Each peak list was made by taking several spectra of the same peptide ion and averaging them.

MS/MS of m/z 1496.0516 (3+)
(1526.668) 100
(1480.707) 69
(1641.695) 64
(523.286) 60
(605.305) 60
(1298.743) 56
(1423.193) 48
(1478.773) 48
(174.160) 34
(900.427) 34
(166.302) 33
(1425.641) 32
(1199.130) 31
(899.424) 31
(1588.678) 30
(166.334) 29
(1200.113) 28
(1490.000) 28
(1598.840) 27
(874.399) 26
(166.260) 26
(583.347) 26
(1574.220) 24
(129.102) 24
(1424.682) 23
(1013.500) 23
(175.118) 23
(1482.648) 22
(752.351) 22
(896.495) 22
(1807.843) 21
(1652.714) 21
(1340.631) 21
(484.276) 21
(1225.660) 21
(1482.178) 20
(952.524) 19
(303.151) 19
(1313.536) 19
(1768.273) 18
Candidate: LVIQELQQTEKPDIIIAATHMGHYDN(deam)GEHGSNAPGDVEMAR, probability 90%
Chemical formula: C191H301N55O66S2 | Share of listed intensity explained: 46% | Bond coverage: 11 of 40 | Protein: Protein UshA (ushA, P07024) | Residues: 198-238
Ion assignments:
(1526.668) 100 "y15"
(1480.707) 69 "b26²⁺"
(1641.695) 64 "y16"
(523.286) 60 "unassigned"
(605.305) 60 "y5"
(1298.743) 56 "unassigned"
(1423.193) 48 "b25²⁺"
(1478.773) 48 "unassigned"
(174.160) 34 "unassigned"
(900.427) 34 "unassigned"
(166.302) 33 "unassigned"
(1425.641) 32 "unassigned"
(1199.130) 31 "unassigned"
(899.424) 31 "unassigned"
(1588.678) 30 "y30²⁺"
(166.334) 29 "unassigned"
(1200.113) 28 "unassigned"
(1490.000) 28 "parent-H2O³⁺"
(1598.840) 27 "unassigned"
(874.399) 26 "y8"
(166.260) 26 "unassigned"
(583.347) 26 "b5"
(1574.220) 24 "unassigned"
(129.102) 24 "unassigned"
(1424.682) 23 "unassigned"
(1013.500) 23 "unassigned"
(175.118) 23 "y1"
(1482.648) 22 "y28²⁺"
(752.351) 22 "unassigned"
(896.495) 22 "unassigned"
(1807.843) 21 "unassigned"
(1652.714) 21 "y31²⁺"
(1340.631) 21 "y13"
(484.276) 21 "int IQEL"
(1225.660) 21 "unassigned"
(1482.178) 20 "unassigned"
(952.524) 19 "b8"
(303.151) 19 "y5²⁺"
(1313.536) 19 "unassigned"
(1768.273) 18 "unassigned"

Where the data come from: The analysed material came from Escherichia coli. Spectra were acquired by HCD fragmentation.